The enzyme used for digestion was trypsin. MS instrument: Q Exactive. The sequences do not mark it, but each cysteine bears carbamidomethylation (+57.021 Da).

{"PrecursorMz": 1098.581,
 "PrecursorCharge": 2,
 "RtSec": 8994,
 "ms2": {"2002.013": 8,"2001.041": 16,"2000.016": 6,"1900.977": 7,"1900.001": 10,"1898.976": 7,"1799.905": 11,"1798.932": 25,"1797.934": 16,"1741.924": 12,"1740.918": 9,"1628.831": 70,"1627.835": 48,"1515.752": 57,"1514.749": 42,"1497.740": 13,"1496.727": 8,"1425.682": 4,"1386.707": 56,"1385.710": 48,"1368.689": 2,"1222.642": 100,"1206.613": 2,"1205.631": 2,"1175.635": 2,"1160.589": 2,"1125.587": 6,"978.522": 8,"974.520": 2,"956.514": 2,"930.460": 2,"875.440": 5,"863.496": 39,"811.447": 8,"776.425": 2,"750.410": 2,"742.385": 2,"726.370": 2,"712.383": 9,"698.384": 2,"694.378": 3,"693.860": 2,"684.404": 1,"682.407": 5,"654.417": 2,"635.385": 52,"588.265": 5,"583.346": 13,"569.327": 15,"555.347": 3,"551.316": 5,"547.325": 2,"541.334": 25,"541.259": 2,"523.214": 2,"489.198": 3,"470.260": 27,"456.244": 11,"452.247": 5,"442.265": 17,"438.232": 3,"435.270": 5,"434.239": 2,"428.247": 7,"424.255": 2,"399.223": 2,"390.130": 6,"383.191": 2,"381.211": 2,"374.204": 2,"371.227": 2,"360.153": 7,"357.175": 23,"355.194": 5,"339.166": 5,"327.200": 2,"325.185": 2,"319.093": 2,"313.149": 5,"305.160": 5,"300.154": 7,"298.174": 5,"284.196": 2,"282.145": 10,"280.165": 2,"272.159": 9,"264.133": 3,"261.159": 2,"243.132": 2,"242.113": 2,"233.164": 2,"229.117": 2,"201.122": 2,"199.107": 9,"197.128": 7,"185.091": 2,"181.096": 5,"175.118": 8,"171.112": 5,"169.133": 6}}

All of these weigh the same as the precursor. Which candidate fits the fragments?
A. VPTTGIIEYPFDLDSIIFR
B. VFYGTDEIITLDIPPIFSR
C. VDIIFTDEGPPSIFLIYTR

It's A: VPTTGIIEYPFDLDSIIFR. Ion types: b and y; matched: 23 for A, 1 for B and 1 for C.

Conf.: 0.99
Peak annotations: 169.133 -> a2+ | 171.112 -> int GI | 175.118 -> y1+ | 181.096 -> int PT-H2O | 197.128 -> b2+ | 199.107 -> int PT | 201.122 -> int SI | 229.117 -> int DL | 233.164 -> int IF-CO | 243.132 -> int IE | 261.159 -> int IF | 272.159 -> int TGI | 280.165 -> b3-H2O+ | 282.145 -> int PTT-H2O | 284.196 -> int GII | 298.174 -> b3+ | 300.154 -> int PTT | 305.160 -> y2-NH3+ | 357.175 -> int PTTG | 360.153 -> int PFD | 371.227 -> a4+ | 381.211 -> b4-H2O+ | 399.223 -> b4+ | 428.247 -> a5+ | 435.270 -> y3+ | 438.232 -> b5-H2O+ | 456.244 -> b5+ | 470.260 -> int PTTGI | 523.214 -> int YPFD | 541.334 -> a6+ | 551.316 -> b6-H2O+ | 569.327 -> b6+ | 583.346 -> int PTTGII | 588.265 -> int PFDLD | 635.385 -> y5+ | 654.417 -> a7+ | 682.407 -> b7+ | 750.410 -> y6+ | 811.447 -> b8+ | 863.496 -> y7+ | 956.514 -> b9-H2O+ | 974.520 -> b9+ | 978.522 -> y8+ | 1125.587 -> y9+ | 1222.642 -> y10+ | 1368.689 -> y11-NH3+ | 1385.710 -> y11+ | 1386.707 -> y11+ iso1 | 1496.727 -> y12-H2O+ | 1497.740 -> y12-H2O+ iso1 | 1514.749 -> y12+ | 1515.752 -> y12+ iso1 | 1627.835 -> y13+ | 1628.831 -> y13+ iso1 | 1740.918 -> y14+ | 1741.924 -> y14+ iso1 | 1797.934 -> y15+ | 1798.932 -> y15+ iso1 | 1898.976 -> y16+ | 2000.016 -> y17+